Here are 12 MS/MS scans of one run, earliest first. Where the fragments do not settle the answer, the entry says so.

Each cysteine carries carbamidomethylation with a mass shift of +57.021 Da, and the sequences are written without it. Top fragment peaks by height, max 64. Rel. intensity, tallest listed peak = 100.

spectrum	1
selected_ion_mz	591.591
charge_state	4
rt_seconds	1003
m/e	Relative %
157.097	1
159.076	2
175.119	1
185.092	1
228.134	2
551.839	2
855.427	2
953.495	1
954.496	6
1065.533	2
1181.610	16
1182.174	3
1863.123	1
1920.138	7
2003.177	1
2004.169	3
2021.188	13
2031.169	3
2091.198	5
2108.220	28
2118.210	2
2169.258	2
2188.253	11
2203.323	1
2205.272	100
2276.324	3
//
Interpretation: SAPSTGGVK[+28.0313]KPHRYRPGTVALR, 0.10 / SAPSTGGVKK[+28.0313]PHRYRPGTVALR, 0.10 / SAPSTGGVKKPHR[+28.0313]YRPGTVALR, 0.10 / SAPSTGGVKKPHRYR[+28.0313]PGTVALR, 0.10
The doubt is over which residue is modified.
Annotation (first sequence):
  175.119 y1
  1863.123 y16
  1920.138 y17
  2021.188 y18
  2108.220 y19
  2205.272 y20
  2276.324 y21
  159.076 b2
  2003.177 y18-H2O
  2004.169 y18-NH3
  2091.198 y19-NH3
  2188.253 y20-NH3
  228.134 a3
  1182.174 p^2+
  157.097 internal GV
  185.092 internal PS

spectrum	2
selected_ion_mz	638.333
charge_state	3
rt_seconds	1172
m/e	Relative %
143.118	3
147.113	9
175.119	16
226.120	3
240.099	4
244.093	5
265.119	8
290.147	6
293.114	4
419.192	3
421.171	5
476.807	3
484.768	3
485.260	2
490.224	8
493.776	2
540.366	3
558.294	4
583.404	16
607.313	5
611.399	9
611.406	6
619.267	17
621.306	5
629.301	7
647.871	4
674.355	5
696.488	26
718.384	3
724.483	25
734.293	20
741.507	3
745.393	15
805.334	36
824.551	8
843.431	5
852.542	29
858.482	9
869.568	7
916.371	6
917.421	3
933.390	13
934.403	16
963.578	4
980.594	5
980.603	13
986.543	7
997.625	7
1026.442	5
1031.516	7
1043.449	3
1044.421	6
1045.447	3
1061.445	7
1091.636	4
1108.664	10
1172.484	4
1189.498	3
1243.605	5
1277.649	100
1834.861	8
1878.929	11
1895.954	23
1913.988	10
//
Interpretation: RK[+14.0157]IQALQQQADEAEDR, 0.75 / R[+14.0157]KIQALQQQADEAEDR, 0.10
The doubt is over which residue is modified.
Annotation (first sequence):
  175.119 y1
  290.147 y2
  419.192 y3
  490.224 y4
  619.267 y5
  734.293 y6
  805.334 y7
  933.390 y8
  1061.445 y9
  1189.498 y10
  540.366 b4
  611.399 b5
  724.483 b6
  852.542 b7
  980.603 b8
  1108.664 b9
  647.871 b11^2+
  916.371 y8-NH3
  1043.449 y9-H2O
  1044.421 y9-NH3
  1172.484 y10-NH3
  963.578 b8-NH3
  1091.636 b9-NH3
  583.404 a5
  696.488 a6
  824.551 a7

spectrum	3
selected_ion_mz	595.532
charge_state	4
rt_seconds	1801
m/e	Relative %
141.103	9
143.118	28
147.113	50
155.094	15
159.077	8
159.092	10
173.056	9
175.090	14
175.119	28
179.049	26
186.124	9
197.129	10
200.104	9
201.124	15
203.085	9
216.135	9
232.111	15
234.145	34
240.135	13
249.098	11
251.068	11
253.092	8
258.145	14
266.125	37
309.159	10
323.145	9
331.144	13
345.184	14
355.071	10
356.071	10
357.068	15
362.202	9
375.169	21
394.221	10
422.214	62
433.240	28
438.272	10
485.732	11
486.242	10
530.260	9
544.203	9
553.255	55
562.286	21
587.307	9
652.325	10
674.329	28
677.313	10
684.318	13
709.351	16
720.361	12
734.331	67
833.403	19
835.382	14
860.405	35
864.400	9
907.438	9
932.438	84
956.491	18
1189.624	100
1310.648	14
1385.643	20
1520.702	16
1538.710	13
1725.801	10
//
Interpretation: no reliable match

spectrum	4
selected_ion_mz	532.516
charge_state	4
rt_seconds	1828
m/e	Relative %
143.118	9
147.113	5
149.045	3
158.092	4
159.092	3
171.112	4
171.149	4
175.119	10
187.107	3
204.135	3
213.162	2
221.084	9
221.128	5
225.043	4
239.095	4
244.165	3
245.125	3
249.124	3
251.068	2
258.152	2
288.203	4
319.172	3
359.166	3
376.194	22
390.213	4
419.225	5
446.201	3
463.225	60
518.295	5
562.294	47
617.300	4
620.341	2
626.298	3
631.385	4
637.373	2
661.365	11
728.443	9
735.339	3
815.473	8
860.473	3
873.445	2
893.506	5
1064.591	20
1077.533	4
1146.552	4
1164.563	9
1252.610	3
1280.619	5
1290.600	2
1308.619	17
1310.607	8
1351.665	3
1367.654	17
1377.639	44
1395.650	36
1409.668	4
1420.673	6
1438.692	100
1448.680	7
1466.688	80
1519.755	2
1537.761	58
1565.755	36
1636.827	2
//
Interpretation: GRGGGGGGFR[+14.0157]GFSSGSAVVSGGSR, 0.40 / GR[+14.0157]GGGGGGFRGFSSGSAVVSGGSR, 0.40
The doubt is over which residue is modified.
Annotation (first sequence):
  175.119 y1
  319.172 y3
  376.194 y4
  463.225 y5
  562.294 y6
  661.365 y7
  873.445 b10
  1077.533 b12
  1164.563 b13
  626.298 b14^2+
  1308.619 b15
  1395.650 b16
  1466.688 b17
  1565.755 b18
  158.092 y1-NH3
  245.125 y2-NH3
  359.166 y4-NH3
  446.201 y5-NH3
  1146.552 b13-H2O
  617.300 b14-H2O^2+
  1290.600 b15-H2O
  1377.639 b16-H2O
  1448.680 b17-H2O
  1280.619 a15
  1367.654 a16
  1438.692 a17
  1537.761 a18
  143.118 internal AV-CO
  171.112 internal AV
  187.107 internal VS

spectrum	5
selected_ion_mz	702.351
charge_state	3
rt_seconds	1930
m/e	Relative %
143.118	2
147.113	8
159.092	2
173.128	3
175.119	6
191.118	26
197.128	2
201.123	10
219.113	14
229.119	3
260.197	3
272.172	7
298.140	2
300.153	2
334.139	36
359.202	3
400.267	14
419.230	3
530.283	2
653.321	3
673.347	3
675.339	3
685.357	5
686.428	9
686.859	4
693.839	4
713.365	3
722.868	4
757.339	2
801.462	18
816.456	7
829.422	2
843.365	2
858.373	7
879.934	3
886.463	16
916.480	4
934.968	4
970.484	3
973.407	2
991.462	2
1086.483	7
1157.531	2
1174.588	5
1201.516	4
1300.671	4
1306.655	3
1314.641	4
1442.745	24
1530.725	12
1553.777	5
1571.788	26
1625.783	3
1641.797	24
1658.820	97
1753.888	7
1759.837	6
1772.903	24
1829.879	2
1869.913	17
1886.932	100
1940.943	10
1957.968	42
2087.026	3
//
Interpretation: FADLSEAANRNN[+0.9840]DALRQAK, 0.90
Annotation:
  147.113 y1
  686.428 y6
  801.462 y7
  916.480 y8
  1300.671 y11
  1442.745 y13
  1571.788 y14
  1658.820 y15
  886.463 y16^2+
  1886.932 y17
  1957.968 y18
  219.113 b2
  334.139 b3
  1759.837 b16
  201.123 y2-NH3
  713.365 y13-NH3^2+
  1553.777 y14-H2O
  1641.797 y15-NH3
  1753.888 y16-H2O
  934.968 y17-H2O^2+
  970.484 y18-H2O^2+
  191.118 a2
  229.119 internal DL
  300.153 internal ADL

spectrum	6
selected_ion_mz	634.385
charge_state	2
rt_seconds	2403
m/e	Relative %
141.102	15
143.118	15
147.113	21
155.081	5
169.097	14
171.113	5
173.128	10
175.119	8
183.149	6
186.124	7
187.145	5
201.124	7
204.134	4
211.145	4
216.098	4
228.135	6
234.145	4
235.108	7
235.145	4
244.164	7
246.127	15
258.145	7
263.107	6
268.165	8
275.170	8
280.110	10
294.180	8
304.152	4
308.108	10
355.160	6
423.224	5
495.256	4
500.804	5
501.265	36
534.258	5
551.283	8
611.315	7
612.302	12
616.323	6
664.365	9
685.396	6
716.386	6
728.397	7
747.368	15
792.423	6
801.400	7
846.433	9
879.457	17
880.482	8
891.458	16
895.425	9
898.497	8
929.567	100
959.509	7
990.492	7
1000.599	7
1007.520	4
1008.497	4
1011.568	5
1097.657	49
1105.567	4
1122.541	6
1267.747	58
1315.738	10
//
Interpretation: GLPAPIEK[+14.0157]TISK, 0.35 / GLPAPIE[+14.0157]KTISK, 0.05
The doubt is over which residue is modified.
Annotation (first sequence):
  147.113 y1
  234.145 y2
  929.567 y8
  1000.599 y9
  500.804 y9^2+
  1097.657 y10
  171.113 b2
  268.165 b3
  143.118 a2

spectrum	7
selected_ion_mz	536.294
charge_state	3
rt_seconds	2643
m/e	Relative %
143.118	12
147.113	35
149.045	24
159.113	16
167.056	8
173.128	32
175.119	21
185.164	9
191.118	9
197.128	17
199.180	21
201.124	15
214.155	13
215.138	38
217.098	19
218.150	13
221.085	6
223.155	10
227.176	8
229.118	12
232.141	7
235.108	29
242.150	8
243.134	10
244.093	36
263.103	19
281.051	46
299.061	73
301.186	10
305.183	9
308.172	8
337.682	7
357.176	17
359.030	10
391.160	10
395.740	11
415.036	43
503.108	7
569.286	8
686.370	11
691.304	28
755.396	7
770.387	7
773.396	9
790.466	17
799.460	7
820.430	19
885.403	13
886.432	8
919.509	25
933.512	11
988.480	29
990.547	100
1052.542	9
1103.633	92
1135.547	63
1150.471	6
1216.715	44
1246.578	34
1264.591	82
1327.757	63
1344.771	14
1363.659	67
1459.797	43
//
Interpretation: FDQLLAEEK[+14.0157]TISAK, 0.75 / FDQLLAEE[+14.0157]KTISAK, 0.10
The doubt is over which residue is modified.
Annotation (first sequence):
  147.113 y1
  218.150 y2
  305.183 y3
  790.466 y7
  395.740 y7^2+
  919.509 y8
  990.547 y9
  1103.633 y10
  1216.715 y11
  1344.771 y12
  1459.797 y13
  263.103 b2
  391.160 b3
  201.124 y2-NH3
  1327.757 y12-NH3
  235.108 a2
  357.176 internal DQL

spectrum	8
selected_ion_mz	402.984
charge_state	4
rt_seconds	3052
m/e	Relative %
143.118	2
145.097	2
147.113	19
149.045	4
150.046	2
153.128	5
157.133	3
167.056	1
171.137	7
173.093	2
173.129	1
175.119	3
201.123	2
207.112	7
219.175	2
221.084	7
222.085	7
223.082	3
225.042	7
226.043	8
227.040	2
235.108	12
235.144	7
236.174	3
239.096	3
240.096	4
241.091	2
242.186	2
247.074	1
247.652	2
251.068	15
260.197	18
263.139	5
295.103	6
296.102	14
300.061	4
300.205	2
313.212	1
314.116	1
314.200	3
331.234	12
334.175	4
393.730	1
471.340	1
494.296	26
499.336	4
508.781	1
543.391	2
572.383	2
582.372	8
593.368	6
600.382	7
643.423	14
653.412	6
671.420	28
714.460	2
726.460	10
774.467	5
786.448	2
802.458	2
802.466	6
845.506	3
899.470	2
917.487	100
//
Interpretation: RK[+14.0157]TVTAMDVVYALK, 0.75 / R[+14.0157]KTVTAMDVVYALK, 0.10
The doubt is over which residue is modified.
Annotation (first sequence):
  147.113 y1
  260.197 y2
  331.234 y3
  494.296 y4
  247.652 y4^2+
  593.368 y5
  499.336 b4
  600.382 b5
  671.420 b6
  802.458 b7
  917.487 b8
  508.781 b9^2+
  242.186 y2-H2O
  582.372 b5-H2O
  653.412 b6-H2O
  899.470 b8-H2O
  471.340 a4
  643.423 a6
  774.467 a7
  145.097 internal TA-CO
  173.093 internal TA
  173.129 internal TV-CO
  201.123 internal TV
  207.112 internal YA-CO
  235.108 internal YA
  235.144 internal VY-CO
  247.074 internal MD
  263.139 internal VY
  334.175 internal VYA

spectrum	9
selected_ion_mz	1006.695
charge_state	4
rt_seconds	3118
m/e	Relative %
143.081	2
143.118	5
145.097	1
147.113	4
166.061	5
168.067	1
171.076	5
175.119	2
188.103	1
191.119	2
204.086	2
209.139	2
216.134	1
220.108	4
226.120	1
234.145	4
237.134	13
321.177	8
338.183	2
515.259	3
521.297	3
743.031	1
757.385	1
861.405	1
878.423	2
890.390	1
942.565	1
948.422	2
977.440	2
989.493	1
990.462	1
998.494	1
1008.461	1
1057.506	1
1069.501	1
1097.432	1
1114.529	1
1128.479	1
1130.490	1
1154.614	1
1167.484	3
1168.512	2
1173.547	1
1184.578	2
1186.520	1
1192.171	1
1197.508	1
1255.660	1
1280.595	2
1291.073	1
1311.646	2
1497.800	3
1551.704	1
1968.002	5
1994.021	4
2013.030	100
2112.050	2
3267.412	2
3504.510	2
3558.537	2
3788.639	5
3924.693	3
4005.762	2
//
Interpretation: no confident match

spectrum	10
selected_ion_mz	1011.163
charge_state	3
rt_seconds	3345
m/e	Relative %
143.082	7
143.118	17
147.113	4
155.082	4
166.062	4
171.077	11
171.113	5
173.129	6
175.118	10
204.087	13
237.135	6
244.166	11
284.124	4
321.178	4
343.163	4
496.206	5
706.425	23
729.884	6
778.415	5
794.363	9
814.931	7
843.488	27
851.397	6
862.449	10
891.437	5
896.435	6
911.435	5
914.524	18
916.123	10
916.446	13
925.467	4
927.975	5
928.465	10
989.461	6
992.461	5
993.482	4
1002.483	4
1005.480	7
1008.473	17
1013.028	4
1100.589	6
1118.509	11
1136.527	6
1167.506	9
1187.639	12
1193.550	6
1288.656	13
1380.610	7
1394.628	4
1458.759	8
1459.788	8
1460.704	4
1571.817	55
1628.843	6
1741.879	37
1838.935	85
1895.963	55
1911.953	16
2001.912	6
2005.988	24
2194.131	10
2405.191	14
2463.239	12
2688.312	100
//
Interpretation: GLDGP[+15.9949]P[+15.9949]GPDGLQGPP[+15.9949]GP[+15.9949]P[+15.9949]GTSSVAHGFLITR, 0.65
Annotation:
  175.118 y1
  706.425 y6
  843.488 y7
  914.524 y8
  1187.639 y11
  1458.759 y14
  729.884 y14^2+
  1571.817 y15
  1628.843 y16
  814.931 y16^2+
  1741.879 y17
  1838.935 y18
  1895.963 y19
  2194.131 y22
  2463.239 y25
  1288.656 y26^2+
  916.123 y28^3+
  171.113 b2
  343.163 b4
  1008.473 b11
  1136.527 b12
  1193.550 b13
  862.449 y17-H2O^2+
  2005.988 y20-H2O
  1118.509 b12-H2O
  143.118 a2
  1005.480 p-NH3^3+
  143.082 internal GP[+15.9949]-CO
  155.082 internal GP
  171.077 internal GP[+15.9949]
  284.124 internal GP[+15.9949]P[+15.9949]
  496.206 internal P[+15.9949]P[+15.9949]GPD

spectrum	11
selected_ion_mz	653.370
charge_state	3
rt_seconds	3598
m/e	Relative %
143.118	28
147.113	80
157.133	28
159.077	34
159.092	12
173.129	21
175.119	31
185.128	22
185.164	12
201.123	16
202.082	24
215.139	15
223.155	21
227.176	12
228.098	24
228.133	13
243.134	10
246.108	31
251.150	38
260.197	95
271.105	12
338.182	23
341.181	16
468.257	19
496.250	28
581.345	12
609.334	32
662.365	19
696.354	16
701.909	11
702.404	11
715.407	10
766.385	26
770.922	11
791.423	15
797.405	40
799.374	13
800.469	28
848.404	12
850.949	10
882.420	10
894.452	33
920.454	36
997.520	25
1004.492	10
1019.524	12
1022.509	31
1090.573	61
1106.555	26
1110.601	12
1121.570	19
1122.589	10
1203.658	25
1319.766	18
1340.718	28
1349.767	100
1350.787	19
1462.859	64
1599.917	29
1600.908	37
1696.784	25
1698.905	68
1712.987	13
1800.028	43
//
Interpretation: SASLHLPK[+14.0157]LSITGTYDLK, 0.85
Annotation:
  147.113 y1
  260.197 y2
  696.354 y6
  797.405 y7
  997.520 y9
  1110.601 y10
  1349.767 y12
  1462.859 y13
  1599.917 y14
  1712.987 y15
  1800.028 y16
  159.077 b2
  246.108 b3
  496.250 b5
  609.334 b6
  1319.766 b13
  1698.905 b16
  228.098 b3-H2O
  341.181 b4-H2O
  701.909 b14-H2O^2+
  702.404 b14-NH3^2+
  468.257 a5
  581.345 a6
  173.129 internal SL-CO
  201.123 internal SL
  215.139 internal IT
  223.155 internal LH-CO
  251.150 internal LH
  338.182 internal SLH
  1600.908 y14 isotope

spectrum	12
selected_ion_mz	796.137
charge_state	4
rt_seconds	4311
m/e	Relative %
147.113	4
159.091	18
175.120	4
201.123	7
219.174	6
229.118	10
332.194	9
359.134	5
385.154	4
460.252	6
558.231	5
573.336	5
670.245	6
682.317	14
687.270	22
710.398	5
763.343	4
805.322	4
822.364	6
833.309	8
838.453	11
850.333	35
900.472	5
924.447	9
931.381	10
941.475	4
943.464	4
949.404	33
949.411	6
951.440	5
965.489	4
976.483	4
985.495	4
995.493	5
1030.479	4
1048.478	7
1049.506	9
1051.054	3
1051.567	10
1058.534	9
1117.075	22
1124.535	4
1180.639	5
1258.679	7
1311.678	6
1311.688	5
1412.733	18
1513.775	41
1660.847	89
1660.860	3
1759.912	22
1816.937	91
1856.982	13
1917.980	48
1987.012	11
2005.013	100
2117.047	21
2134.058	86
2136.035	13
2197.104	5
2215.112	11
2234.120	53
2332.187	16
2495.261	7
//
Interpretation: WGDAGAEYVVESTGVFTTMEK[+14.0157]AGAHLQGGAK, 0.75 / WGDAGAEYVVESTGVFTTME[+14.0157]KAGAHLQGGAK, 0.10
The doubt is over which residue is modified.
Annotation (first sequence):
  147.113 y1
  332.194 y4
  460.252 y5
  573.336 y6
  710.398 y7
  838.453 y9
  1180.639 y12
  1311.688 y13
  1412.733 y14
  1513.775 y15
  1660.847 y16
  1759.912 y17
  1816.937 y18
  1917.980 y19
  2005.013 y20
  2134.058 y21
  1117.075 y22^2+
  2332.187 y23
  2495.261 y24
  359.134 b3
  558.231 b6
  687.270 b7
  850.333 b8
  949.404 b9
  1048.478 b10
  201.123 y2-NH3
  1987.012 y20-H2O
  2117.047 y21-NH3
  1058.534 y21-H2O^2+
  2215.112 y22-H2O
  229.118 internal VE
  159.091 imm W

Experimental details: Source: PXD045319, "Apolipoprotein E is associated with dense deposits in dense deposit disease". Species: Homo sapiens. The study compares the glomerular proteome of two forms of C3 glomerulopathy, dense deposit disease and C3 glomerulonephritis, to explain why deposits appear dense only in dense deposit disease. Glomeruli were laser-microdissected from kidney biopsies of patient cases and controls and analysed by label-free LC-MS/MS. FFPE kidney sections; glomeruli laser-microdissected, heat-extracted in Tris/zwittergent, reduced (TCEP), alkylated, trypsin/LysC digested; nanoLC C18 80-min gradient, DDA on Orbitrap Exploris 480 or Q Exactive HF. Recorded for this sample: material: laser-microdissected glomeruli (FFPE kidney biopsy); clinical group: C3 glomerulonephritis. Digestion protease: trypsin.